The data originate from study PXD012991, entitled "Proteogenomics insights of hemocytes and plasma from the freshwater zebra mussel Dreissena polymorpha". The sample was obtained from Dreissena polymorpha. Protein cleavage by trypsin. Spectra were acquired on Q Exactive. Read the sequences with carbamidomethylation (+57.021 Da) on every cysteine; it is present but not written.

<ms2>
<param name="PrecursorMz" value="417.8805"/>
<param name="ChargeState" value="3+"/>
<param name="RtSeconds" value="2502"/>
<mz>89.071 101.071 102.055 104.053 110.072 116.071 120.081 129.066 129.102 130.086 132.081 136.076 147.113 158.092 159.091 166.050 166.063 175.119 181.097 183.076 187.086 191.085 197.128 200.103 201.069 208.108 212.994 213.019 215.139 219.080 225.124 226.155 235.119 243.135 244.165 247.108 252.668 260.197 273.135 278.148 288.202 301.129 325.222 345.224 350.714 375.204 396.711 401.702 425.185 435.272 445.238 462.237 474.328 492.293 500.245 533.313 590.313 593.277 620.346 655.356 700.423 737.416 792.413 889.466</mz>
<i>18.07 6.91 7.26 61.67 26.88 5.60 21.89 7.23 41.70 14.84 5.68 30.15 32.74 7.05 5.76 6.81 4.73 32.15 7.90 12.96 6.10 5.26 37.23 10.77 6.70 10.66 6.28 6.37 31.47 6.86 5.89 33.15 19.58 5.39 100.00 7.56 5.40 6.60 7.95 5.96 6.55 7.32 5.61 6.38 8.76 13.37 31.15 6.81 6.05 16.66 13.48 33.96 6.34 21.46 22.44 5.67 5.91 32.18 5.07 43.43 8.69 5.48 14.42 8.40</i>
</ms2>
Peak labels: y5 = 655.356, y1 = 175.119, y6++ = 396.711, imm(Y) = 136.076, imm(H) = 110.072, imm(F) = 120.081, y4 = 492.293, y6 = 792.413, y7++ = 445.238, b2-NH3 = 183.076, b2 = 200.103, y7 = 889.466, y1-NH3 = 158.092, imm(Q) = 101.071, y3 = 345.224
What it could be:
#1 AQYPHYFAVR | 0.99
Molecular formula: C60H82N16O14; Explained intensity: 28%; Backbone bonds with an ion: 7 of 9; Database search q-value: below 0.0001; Protein match: NADH dehydrogenase [ubiquinone] 1 beta subcomplex subunit 9 (DPMN_173401, A0A9D4IHJ2); Residues: 55-64; Observed mass: 1250.620 Da